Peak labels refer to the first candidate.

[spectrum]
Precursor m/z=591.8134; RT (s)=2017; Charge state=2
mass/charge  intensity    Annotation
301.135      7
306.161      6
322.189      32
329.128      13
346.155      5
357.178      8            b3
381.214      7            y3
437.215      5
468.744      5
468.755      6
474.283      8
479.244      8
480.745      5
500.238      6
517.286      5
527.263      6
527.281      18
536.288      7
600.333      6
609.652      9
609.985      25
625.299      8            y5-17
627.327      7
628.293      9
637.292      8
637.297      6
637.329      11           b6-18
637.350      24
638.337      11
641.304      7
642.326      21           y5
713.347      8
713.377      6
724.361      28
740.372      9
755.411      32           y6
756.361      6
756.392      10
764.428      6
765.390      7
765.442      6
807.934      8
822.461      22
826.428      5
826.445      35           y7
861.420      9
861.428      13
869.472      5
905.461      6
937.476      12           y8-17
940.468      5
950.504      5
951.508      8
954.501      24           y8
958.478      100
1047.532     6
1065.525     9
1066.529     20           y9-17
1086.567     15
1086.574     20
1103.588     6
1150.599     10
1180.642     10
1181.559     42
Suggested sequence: VEQALNFAYK - 0.99
Chemical formula: C55H83N13O16 | Precursor mass error: +3.5 ppm | Explained intensity: 22% | Bonds covered: 5 of 9 | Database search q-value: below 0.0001

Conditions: The analysed material came from Chryseobacterium nematophagum. The digesting enzyme was trypsin. Instrument = timsTOF HT.